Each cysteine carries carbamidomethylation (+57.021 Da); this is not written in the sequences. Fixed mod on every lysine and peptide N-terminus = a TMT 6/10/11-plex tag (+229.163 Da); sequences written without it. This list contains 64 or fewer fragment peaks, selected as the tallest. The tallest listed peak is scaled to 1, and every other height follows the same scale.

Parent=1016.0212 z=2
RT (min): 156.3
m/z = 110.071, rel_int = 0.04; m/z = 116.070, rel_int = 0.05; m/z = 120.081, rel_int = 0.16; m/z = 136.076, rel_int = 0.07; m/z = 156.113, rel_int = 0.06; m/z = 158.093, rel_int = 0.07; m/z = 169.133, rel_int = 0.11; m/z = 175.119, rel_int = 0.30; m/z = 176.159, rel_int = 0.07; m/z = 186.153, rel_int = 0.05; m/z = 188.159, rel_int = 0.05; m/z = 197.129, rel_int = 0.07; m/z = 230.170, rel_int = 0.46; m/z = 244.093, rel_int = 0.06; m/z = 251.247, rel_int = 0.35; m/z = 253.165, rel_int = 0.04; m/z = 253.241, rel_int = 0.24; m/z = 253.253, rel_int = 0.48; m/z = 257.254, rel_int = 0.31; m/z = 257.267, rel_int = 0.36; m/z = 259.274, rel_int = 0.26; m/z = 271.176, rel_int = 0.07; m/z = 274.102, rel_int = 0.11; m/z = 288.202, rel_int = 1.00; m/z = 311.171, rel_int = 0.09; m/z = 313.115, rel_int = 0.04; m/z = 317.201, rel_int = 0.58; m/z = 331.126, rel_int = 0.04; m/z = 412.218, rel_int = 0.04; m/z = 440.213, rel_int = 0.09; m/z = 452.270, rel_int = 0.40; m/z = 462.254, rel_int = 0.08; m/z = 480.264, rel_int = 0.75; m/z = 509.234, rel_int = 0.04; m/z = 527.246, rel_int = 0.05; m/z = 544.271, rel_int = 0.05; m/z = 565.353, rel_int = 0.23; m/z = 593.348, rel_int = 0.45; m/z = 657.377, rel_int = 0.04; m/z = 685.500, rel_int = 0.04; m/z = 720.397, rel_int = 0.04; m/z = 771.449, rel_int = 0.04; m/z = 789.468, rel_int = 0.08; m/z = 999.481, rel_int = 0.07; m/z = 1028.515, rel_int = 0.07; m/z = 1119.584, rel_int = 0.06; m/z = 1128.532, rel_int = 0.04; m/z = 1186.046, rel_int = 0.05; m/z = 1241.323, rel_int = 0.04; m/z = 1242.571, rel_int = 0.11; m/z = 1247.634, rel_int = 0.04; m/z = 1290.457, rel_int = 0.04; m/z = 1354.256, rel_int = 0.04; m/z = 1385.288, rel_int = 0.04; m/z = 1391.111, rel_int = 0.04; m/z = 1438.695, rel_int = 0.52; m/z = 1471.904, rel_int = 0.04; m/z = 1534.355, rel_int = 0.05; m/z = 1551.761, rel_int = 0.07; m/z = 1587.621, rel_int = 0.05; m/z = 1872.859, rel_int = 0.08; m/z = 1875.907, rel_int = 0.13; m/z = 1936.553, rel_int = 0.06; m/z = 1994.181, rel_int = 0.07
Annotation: 175.119 y1; 288.202 y2; 999.481 y9; 1128.532 y10; 1242.571 y11; 1438.695 y13; 317.201 b1; 480.264 b2; 593.348 b3; 789.468 b5; 1119.584 b8; 158.093 y1-NH3; 271.176 y2-NH3; 544.271 y5-NH3; 462.254 b2-H2O; 452.270 a2; 565.353 a3; 169.133 internal PV-CO; 197.129 internal PV; 244.093 internal NE; 274.102 internal TGD; 311.171 internal PVN; 313.115 internal NES-H2O; 331.126 internal NES; 440.213 internal PVNE; 527.246 internal PVNES; 120.081 immonium F; 136.076 immonium Y; 230.170 intact tag
Candidate sequences:
- SYLPVNESFGFTGDLR (99%)
Chemical formula: C90[13C]4H140N21[15N]O28
Mass error: -1.6 ppm
Matched intensity: 64%
From protein: Elongation factor 2 (MGAL_10B026869, A0A8B6EYD8)
Measured neutral mass: 2030.028 Da
Order taken from the database: P4-V5, F9-D14

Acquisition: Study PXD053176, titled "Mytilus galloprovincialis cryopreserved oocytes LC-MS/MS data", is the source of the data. Sample from Mytilus galloprovincialis. Sample conditions: material: oocytes; multiplexed conditions: seawater control, DMSO 1.5 M, ethylene glycol 1.5 M, each cryoprotectant with flash freezing or monitored slow freezing; fraction: 5. Proteolysis: trypsin. Acquired on LTQ Orbitrap Elite.